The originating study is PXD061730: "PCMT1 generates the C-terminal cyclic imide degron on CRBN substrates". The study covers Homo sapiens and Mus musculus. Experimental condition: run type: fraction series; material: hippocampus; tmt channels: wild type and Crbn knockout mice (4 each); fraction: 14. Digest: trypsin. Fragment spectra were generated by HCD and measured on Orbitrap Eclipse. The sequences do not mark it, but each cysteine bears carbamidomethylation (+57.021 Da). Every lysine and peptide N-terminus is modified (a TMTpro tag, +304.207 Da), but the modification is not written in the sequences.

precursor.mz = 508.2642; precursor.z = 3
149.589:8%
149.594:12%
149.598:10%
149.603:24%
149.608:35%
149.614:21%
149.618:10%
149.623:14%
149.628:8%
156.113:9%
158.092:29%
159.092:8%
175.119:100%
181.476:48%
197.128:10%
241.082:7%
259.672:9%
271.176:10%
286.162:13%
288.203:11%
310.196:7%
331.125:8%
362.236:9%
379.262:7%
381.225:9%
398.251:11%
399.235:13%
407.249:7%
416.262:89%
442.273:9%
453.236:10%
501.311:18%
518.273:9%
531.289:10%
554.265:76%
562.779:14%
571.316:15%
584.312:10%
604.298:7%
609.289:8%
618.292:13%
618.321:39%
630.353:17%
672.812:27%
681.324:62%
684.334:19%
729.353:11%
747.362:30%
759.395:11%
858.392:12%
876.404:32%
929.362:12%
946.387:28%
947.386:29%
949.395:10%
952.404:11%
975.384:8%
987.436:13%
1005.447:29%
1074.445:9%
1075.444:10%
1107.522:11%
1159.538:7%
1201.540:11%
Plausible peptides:
#1 GREEESDQIR (99%)
Mods: only the fixed ones
Elemental formula: C55[13C]7H104N18[15N]2O24
Theoretical neutral mass: 1521.7708 Da
Explained intensity: 52%
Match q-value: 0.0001
Precursor neutral mass: 1521.771 Da
Peak labels: y1 175.119, y2 288.203, y3 416.262, y4 531.289, y5 618.321, y6 747.362, y7 876.404, y8 1005.447, b1 362.236, b2++ 259.672, b5++ 453.236, b7 1107.522, b7++ 554.265, b8++ 618.292, y1-NH3 158.092, y2-NH3 271.176, y3-H2O 398.251, y3-NH3 399.235, y6-H2O 729.353, y7-H2O 858.392, y8-H2O 987.436, b2-NH3 501.311, b3-NH3 630.353, b4-NH3 759.395, b8-H2O++ 609.289, int. SDQ 331.125